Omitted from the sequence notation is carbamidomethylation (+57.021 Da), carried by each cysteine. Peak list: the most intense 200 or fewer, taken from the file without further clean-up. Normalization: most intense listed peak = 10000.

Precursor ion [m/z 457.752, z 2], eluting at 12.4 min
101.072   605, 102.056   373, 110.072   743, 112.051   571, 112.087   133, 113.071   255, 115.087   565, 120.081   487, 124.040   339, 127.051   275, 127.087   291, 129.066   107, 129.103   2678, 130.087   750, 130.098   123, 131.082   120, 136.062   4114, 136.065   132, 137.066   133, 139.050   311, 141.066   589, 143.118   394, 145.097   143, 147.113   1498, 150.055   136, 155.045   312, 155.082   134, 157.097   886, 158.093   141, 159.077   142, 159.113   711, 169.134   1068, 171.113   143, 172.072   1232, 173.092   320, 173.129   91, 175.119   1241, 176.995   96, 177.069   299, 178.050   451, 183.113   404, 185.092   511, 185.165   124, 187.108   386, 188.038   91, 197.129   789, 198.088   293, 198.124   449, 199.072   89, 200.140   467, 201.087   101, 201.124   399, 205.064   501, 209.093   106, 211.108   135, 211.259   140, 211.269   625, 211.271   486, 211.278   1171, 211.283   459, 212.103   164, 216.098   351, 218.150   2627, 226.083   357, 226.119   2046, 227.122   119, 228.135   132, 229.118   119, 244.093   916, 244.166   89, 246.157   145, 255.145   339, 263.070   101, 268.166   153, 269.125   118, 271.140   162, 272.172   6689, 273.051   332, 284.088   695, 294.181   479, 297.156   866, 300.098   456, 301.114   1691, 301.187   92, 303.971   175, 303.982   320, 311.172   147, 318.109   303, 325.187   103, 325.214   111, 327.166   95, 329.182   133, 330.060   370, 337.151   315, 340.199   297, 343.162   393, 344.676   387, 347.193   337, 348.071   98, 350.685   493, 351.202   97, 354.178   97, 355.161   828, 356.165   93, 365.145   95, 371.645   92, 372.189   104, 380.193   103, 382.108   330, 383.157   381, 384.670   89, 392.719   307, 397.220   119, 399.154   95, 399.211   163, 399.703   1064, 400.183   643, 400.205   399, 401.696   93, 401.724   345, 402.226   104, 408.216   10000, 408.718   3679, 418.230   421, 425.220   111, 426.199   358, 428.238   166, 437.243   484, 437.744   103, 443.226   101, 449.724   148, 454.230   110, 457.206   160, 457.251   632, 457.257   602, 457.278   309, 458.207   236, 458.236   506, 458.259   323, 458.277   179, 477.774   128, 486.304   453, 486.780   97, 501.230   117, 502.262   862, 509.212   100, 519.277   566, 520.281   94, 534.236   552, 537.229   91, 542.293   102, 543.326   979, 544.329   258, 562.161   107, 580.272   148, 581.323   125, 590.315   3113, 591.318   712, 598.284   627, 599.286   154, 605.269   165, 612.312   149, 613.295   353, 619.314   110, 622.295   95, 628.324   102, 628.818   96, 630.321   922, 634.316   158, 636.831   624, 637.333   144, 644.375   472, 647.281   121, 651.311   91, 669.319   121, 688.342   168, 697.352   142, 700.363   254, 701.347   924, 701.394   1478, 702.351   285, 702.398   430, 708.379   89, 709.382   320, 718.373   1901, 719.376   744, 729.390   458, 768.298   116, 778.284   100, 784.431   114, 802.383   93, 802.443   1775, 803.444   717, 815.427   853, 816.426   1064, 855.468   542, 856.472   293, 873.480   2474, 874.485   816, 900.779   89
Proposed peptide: VPQATAEAK, 99%
Modified residues: none; Calculated mass: 913.4869 Da; Explained intensity: 37%; Bond coverage: 8 of 8; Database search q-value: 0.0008; Observed mass: 913.489 Da
Labelled peaks: 101.07 (immonium Q), 102.06 (immonium E), 129.10 (y1-18), 130.09 (y1-17), 147.11 (y1), 169.13 (a2), 197.13 (b2), 200.14 (y2-18), 201.12 (y2-17), 218.15 (y2), 297.16 (int(PQA)), 325.19 (b3), 329.18 (y3-18), 347.19 (y3), 350.69 (y7-18(2+)), 372.19 (int(QATA)), 399.21 (y8-18(2+)), 399.70 (y8-17(2+)), 400.21 (y8-17(2+) 13C), 408.22 (y8(2+)), 408.72 (y8(2+) 13C), 418.23 (y4), 519.28 (y5), 520.28 (y5 13C), 590.32 (y6), 591.32 (y6 13C), 598.28 (int(PQATAE)), 599.29 (int(PQATAE) 13C), 697.35 (b7), 700.36 (y7-18), 701.35 (y7-17), 702.35 (y7-17 13C), 718.37 (y7), 719.38 (y7 13C), 815.43 (y8)
Another precursor seems to contribute: VGNEVATGTGPNKK, charge 3, m/z 457.91; its peaks: 157.10 (b2), 271.14 (b3), 400.18 (b4), 486.30 (y4), 543.33 (y5), 644.38 (y6), 701.39 (y7), 802.44 (y8), 873.48 (y9)

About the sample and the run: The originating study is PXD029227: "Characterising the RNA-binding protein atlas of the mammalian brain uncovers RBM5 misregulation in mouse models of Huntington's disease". Sample species: Mus musculus. Enzyme: trypsin. The peptide ions were fragmented by HCD.